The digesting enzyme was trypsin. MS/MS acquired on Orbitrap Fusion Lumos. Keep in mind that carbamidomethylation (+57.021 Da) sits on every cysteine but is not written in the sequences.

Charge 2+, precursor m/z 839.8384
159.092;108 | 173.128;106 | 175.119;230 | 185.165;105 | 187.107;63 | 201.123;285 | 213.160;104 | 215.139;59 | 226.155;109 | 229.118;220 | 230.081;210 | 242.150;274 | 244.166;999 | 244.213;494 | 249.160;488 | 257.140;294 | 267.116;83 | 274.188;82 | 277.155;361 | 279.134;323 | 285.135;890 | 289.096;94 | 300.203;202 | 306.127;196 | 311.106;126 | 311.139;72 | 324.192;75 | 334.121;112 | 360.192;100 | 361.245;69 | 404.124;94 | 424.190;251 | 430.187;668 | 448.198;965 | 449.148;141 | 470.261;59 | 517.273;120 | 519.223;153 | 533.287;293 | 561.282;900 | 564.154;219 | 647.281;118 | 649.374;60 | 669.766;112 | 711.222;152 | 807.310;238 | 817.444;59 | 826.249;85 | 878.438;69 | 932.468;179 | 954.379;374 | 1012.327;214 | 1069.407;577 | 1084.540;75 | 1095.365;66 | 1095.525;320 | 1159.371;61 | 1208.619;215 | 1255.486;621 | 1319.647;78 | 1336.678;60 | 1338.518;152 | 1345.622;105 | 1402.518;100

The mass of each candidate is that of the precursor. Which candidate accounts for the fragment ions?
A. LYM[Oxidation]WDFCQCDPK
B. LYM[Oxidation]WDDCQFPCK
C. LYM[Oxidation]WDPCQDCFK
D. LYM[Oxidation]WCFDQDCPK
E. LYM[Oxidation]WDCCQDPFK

A, which is LYM[Oxidation]WDFCQCDPK.

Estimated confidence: 99%
Peak annotations:
  159.092 imm. W
  226.155 y2-H2O
  244.166 y2
  249.160 a2
  277.155 b2
  360.192 b3-CH4SO
  404.124 int. QCD
  424.190 b3
  449.148 int. M[Oxidation]WD
  519.223 y4
  564.154 int. CQCD
  647.281 y5
  807.310 y6
  954.379 y7
  1069.407 y8
  1255.486 y9
  1338.518 y10-CH4SO
  1402.518 y10
Likely interfering peptide: EVLQLYDENAAATLK, 2+, precursor 839.44. Ions: b2 229.118, y3 361.245, b4 470.261, y8 817.444, y9 932.468, y10 1095.525, y11 1208.619, y12 1336.678